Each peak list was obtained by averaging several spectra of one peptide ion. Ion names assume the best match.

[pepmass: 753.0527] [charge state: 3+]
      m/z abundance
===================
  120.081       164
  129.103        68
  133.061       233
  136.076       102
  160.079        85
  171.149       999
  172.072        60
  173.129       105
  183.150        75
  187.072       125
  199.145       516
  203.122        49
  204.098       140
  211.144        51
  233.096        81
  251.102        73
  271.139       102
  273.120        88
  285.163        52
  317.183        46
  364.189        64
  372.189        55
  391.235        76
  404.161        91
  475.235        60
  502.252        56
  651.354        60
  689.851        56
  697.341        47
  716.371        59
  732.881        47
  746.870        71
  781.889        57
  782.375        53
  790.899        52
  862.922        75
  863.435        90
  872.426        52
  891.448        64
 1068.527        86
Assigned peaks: 133.061 (y1); 204.098 (y2); 317.183 (y3); 1068.527 (y10); 199.145 (b2); 187.072 (y2-NH3); 171.149 (a2); 172.072 (int NG); 233.096 (int MT); 251.102 (int SY); 271.139 (int NGV); 273.120 (int TNG); 364.189 (int SYL); 372.189 (int TNGV); 404.161 (int MTNG); 120.081 (imm F); 136.076 (imm Y)
Peptide call: VVMTNGVFDILHAGHVSYLAN, strong, 90%
Mods: none | Share of listed intensity explained: 67% | Cleavages seen: 5 of 20 | Source protein: Bifunctional protein HldE (hldE, P76658) | Protein positions: 342-362 | Order taken from the database: M3-L11, H12-Y18

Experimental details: This one is from Escherichia coli. Spectra were acquired by HCD fragmentation.